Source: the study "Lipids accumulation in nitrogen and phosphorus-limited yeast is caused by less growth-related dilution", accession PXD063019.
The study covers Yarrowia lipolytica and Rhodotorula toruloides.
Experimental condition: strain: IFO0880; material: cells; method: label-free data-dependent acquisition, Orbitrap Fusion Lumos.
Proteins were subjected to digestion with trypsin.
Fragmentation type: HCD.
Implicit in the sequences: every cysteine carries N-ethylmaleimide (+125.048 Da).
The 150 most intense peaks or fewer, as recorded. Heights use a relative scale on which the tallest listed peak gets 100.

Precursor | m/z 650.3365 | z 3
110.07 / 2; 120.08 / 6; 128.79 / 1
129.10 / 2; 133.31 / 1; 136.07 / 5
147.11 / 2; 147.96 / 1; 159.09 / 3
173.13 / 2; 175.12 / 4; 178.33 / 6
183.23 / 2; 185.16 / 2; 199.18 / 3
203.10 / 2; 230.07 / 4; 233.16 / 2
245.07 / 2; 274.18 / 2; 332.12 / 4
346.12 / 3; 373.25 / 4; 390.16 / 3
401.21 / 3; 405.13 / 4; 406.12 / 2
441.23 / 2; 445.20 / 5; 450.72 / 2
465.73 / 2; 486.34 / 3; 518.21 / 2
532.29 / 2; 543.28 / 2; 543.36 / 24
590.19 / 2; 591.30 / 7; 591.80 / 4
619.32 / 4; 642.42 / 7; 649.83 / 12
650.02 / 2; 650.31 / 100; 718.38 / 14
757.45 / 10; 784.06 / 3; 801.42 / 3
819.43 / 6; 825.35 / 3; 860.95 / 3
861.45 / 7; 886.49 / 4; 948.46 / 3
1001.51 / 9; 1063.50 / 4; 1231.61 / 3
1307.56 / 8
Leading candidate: RFDISVTEDEDVGLVVR
Confidence: very strong, 99%
PTMs: none
Molecular formula: C84H137N23O30
Mass error: -1.3 ppm
Matched intensity: 38%
Backbone bonds with an ion: 13 of 16
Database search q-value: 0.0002
Precursor neutral mass: 1947.988 Da
Interpreted peaks: 120.08 is F immonium | 175.12 is y1+ | 245.07 is int. ED | 274.18 is y2+ | 346.12 is int. TED | 373.25 is y3+ | 401.21 is b7-H2O++ | 465.73 is b8-H2O++ | 486.34 is y4+ | 532.29 is b4+ | 543.36 is y5+ | 619.32 is b5+ | 642.42 is y6+ | 718.38 is b6+ | 757.45 is y7+ | 801.42 is b7-H2O+ | 819.43 is b7+ | 886.49 is y8+ | 948.46 is b8+ | 1001.51 is y9+ | 1063.50 is b9+ | 1231.61 is y11+ | 1307.56 is b11+